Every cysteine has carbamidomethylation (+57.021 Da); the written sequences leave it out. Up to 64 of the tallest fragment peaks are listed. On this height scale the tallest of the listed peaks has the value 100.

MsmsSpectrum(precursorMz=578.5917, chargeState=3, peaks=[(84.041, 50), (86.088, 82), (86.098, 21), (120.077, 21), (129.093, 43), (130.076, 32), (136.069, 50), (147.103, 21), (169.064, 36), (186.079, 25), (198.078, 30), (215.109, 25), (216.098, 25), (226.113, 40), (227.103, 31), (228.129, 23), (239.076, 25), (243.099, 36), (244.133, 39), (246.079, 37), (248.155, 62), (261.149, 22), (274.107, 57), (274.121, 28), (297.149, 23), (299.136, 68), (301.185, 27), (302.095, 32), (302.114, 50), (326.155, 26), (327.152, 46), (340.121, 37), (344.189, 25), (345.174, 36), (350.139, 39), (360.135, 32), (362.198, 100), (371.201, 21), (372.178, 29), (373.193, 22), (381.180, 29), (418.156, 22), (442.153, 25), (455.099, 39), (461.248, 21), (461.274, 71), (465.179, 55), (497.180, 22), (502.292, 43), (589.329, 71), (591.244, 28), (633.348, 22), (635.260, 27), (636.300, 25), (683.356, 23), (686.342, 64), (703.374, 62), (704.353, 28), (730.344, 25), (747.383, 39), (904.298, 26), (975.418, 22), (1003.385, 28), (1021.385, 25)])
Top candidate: DWYYDMLNMLQNK
Certainty: good
Calculated mass: 1732.7589 Da; Intensity explained: 15%; Backbone bonds with an ion: 5 of 12; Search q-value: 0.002; Protein match: Antilisterial bacteriocin subtilosin biosynthesis protein AlbA (albA, P71011); Protein's organism: Bacillus subtilis; Stretches of unproven order: D1-W2, Y4-L7, L10-K13
Assigned peaks: imm L/I at 86.10, y2-NH3 at 244.13, a2 at 274.12, b2 at 302.11, y3-H2O at 371.20, b3 at 465.18, y4 at 502.29, y5 at 633.35, y6-NH3 at 730.34, y6 at 747.38

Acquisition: The sample originates from Bacillus subtilis. The protease here was trypsin. Acquired on TripleTOF 5600.